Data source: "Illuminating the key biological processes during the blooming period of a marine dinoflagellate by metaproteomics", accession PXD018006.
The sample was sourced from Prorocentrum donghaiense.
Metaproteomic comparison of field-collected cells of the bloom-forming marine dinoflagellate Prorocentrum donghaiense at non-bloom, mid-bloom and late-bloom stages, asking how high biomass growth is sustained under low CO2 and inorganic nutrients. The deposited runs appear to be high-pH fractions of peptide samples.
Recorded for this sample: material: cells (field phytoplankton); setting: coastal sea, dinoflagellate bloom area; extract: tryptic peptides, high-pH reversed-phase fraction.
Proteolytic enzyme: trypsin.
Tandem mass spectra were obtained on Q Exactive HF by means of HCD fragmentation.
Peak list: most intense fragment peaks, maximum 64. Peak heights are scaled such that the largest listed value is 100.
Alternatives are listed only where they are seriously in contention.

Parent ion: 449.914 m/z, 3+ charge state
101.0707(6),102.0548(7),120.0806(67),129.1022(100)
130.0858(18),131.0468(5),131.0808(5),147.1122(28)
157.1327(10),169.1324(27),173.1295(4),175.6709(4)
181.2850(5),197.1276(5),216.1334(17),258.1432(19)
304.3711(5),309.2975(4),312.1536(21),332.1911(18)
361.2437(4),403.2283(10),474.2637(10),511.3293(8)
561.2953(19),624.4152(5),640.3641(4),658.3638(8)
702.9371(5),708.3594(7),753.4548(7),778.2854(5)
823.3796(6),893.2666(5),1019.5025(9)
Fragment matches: y1-18 = 129.1022 | imm. F = 120.0806 | y1 = 147.1122 | PV-28 internal = 169.1324 | PVD internal = 312.1536 | y2-17 = 258.1432 | y6 = 561.2953 | y3 = 332.1911 | y1-17 = 130.0858 | SK internal = 216.1334 | y4 = 403.2283 | y5 = 474.2637 | y10 = 1019.5025 | y7 = 708.3594 | y8 = 823.3796 | imm. Q = 101.0707 | PV internal = 197.1276 | b6 = 640.3641 | a2 = 173.1295
Proposed peptide: ISKPVDFSAAGQK
Certainty: 99%
Close rivals: none
Calculated monoisotopic mass: 1346.7194 Da
Explained intensity: 81%
Bond coverage: 8 of 12
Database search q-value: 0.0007
Protein match: EIF3d (PCOR1329_LOCUS85606, A0ABN9YIQ7)
Measured neutral mass: 1346.720 Da
Residues the ladder does not order: I1-K3, P4-V5, G11-Q12